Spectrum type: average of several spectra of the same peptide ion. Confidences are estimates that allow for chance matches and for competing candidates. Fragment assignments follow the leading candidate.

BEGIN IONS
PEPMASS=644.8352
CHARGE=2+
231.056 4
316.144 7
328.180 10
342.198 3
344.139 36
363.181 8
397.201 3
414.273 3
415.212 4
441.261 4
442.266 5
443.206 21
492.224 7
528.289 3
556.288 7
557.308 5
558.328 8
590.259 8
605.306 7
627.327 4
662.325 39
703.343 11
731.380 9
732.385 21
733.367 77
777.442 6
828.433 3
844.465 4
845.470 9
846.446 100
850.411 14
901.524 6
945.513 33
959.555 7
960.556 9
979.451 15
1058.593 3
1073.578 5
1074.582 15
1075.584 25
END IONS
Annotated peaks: 363.18 = y3, 492.22 = y4, 605.31 = y5, 662.33 = y6, 733.37 = y7, 846.45 = y8, 945.51 = y9, 1058.59 = y10, 231.06 = b2, 344.14 = b3, 443.21 = b4, 556.29 = b5, 627.33 = b6, 828.43 = y8-H2O, 415.21 = y8-NH3(2+), 316.14 = a3, 528.29 = a5, 328.18 = int DLV, 441.26 = int DLVL
Candidate: DDLVLAGLESEK
Estimated confidence: secure
Not ruled out: none in contention
Calculated mass: 1287.6558 Da
Matched intensity: 67%
Residues the ladder does not order: S10-K12

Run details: This sample is of Zea mays origin. Spectra were acquired by CID fragmentation.